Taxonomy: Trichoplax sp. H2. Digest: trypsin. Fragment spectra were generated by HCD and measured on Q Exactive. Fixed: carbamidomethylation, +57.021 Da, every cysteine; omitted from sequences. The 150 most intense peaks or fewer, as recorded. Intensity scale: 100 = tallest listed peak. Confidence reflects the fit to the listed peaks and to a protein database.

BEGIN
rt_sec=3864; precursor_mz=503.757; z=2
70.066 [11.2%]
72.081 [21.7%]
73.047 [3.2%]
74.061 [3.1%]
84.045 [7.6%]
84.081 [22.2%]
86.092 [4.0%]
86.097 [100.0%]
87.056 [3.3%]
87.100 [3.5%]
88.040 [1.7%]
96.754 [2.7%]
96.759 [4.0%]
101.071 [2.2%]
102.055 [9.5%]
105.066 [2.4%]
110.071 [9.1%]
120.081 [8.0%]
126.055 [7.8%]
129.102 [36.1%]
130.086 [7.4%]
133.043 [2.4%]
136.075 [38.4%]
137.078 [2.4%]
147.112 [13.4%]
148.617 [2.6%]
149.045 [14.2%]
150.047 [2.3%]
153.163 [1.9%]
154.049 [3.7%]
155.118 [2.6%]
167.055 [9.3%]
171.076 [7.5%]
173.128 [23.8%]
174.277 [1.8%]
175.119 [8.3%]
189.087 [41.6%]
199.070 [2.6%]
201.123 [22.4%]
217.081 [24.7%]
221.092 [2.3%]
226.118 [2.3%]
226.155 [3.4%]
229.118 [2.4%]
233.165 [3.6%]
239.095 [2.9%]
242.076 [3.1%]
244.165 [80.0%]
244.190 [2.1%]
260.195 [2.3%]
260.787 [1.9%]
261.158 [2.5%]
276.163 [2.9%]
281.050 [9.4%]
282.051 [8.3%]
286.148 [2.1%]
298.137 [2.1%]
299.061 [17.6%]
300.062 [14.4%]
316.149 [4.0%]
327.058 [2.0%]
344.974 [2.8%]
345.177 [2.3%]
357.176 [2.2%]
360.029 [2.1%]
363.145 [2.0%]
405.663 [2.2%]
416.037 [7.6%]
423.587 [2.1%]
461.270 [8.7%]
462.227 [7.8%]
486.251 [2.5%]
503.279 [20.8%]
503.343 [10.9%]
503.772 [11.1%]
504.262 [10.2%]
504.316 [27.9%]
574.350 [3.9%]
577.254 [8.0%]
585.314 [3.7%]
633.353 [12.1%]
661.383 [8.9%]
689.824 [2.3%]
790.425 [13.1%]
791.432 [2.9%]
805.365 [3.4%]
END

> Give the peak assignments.
147.112  y1 +K
260.195  y2 +I
461.270  y4 +SN
574.350  y5 +L
661.383  y6 +S
790.425  y7 +E
217.081  b2 +SE
129.102  y1-H2O
130.086  y1-NH3
199.070  b2-H2O
189.087  a2
84.045  imm(E-H2O)
84.081  imm(K-NH3)
86.097  imm(L/I)
87.056  imm(N)
102.055  imm(E)
87.100  imm(L/I) iso1
791.432  y7 iso1

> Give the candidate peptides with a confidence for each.
1) SEESLSNIK (prob. 99%)